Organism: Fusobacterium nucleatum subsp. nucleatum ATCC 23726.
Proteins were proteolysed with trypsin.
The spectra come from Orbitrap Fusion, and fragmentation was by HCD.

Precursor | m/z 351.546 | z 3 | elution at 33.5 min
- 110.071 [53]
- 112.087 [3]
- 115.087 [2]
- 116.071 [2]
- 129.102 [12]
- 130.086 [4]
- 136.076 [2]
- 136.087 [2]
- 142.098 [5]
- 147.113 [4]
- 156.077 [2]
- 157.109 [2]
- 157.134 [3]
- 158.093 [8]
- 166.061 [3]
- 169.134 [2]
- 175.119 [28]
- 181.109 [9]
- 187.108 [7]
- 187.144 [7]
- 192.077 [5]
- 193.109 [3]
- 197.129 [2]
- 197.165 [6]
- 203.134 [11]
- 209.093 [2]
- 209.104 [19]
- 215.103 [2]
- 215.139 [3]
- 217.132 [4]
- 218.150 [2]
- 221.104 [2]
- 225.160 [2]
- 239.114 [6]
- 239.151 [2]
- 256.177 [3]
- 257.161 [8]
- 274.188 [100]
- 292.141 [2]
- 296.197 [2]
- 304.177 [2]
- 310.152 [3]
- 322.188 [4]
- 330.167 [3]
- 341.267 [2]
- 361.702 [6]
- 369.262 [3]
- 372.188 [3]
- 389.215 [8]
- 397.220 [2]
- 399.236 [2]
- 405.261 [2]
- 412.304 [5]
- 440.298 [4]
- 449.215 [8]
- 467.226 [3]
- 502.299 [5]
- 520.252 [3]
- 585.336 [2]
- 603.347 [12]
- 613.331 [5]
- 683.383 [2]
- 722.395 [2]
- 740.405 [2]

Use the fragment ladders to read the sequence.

Precursor m/z 351.546, charge 3+, neutral mass 1051.616 Da.

y ions: C-terminus first, starting mass water plus a proton (19.018):
y1 175.119: +156.101 = R
y2 274.188: +99.069 = V
y3 389.215: +115.027 = D
y4 502.299: +113.084 = L/I
y5 603.347: +101.048 = T
y6 740.405: +137.058 = H
What is left from the last y ion to MH+: 312.22 = perhaps R + R

The steps fix [gap 312.22]HTLDVR, where a mass stands for residues that they leave open. Leu and Ile weigh the same, so both are written L.

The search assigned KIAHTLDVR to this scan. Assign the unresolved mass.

312.22: KIA, 312.216 by calculation
Its calculated mass is 1051.614 Da, and the precursor gives 1051.616.

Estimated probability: 0.99
Ion assignments: {"175.119": "y1 +R", "274.188": "y2 +V", "389.215": "y3 +D", "502.299": "y4 +L", "603.347": "y5 +T", "740.405": "y6 +H", "157.109": "y1-H2O", "158.093": "y1-NH3", "256.177": "y2-H2O", "257.161": "y2-NH3", "372.188": "y3-NH3", "585.336": "y5-H2O", "722.395": "y6-H2O", "361.702": "y6-H2O++", "397.220": "y7-H2O++", "225.160": "b2-NH3", "296.197": "b3-NH3", "217.132": "b4-NH3++", "181.109": "int(AH-CO)", "187.108": "int(DV-CO)", "187.144": "int(TL-CO)", "197.129": "int(TL-H2O)", "209.104": "int(AH)", "215.103": "int(DV)", "215.139": "int(TL)", "221.104": "int(HT-H2O)", "239.114": "int(HT)", "292.141": "int(AHT-H2O)", "310.152": "int(AHT)", "322.188": "int(IAH)", "330.167": "int(TLD)", "467.226": "int(HTLD)", "110.071": "imm(H)", "112.087": "imm(R-NH3)"}